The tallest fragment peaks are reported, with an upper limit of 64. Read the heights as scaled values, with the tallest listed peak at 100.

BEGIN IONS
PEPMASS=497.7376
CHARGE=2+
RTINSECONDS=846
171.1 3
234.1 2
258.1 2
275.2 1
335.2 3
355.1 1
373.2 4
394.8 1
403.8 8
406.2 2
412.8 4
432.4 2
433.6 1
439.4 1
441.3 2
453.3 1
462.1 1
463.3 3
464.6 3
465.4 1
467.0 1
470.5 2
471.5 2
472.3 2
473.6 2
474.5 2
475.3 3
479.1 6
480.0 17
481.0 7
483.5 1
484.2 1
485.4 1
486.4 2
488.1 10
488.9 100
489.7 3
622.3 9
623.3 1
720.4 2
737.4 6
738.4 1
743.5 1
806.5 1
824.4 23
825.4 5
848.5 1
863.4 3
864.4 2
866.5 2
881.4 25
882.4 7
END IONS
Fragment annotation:
mz,ion
335.2,y3
406.2,y4
622.3,y6
737.4,y7
824.4,y8
412.8,y8^2+
881.4,y9
171.1,b2
373.2,b4
475.3,y5-H2O
403.8,y8-H2O^2+
863.4,y9-H2O
488.9,parent-H2O^2+
623.3,y6 isotope
738.4,y7 isotope
825.4,y8 isotope
882.4,y9 isotope
Potential peptides:
* IGSDESATSK, 99%
Modifications: none
Precursor mass error: -0.8 ppm
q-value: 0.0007
From protein: Transposase DDE domain-containing protein (SAMN02745229_04137, A0A1M6GT88)
Protein's organism: Butyrivibrio fibrisolvens
Observed mass: 993.461 Da
Order not shown by the fragments: E5-S6, T8-K10

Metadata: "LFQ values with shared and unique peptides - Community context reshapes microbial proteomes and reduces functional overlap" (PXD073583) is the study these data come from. The sample: medium: YCFA medium. Proteolysis was carried out with trypsin. Fragmentation mode: CID. Fragment tolerance: 0.5 m/z.